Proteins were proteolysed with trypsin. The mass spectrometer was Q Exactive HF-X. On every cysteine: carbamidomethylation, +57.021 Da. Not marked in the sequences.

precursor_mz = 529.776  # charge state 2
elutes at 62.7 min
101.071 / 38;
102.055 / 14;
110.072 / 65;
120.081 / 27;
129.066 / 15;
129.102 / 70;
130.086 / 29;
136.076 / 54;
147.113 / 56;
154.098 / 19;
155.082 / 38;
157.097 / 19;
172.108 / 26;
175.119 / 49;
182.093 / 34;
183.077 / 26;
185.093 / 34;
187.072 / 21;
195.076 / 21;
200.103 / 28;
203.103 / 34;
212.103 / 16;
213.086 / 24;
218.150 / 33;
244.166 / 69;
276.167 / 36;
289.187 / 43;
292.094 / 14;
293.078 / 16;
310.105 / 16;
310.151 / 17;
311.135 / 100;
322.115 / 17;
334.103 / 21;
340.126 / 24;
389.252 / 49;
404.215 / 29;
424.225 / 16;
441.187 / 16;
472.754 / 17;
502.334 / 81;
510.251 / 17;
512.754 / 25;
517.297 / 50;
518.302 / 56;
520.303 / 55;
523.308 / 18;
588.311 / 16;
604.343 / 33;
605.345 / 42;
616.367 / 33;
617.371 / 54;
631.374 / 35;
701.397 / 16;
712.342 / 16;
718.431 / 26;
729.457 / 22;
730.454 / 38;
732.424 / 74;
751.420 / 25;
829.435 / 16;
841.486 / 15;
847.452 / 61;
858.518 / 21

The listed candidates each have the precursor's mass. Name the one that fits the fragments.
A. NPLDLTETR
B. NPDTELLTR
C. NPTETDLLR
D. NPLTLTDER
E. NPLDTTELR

Answer: B (NPDTELLTR).

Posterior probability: 99%
What each peak is: 102.055 [imm. E], 175.119 [y1], 195.076 [b2-NH3], 212.103 [b2], 276.167 [y2], 310.105 [b3-NH3], 389.252 [y3], 424.225 [y7^2], 472.754 [y8^2], 502.334 [y4], 631.374 [y5], 732.424 [y6], 829.435 [y7-H2O], 847.452 [y7]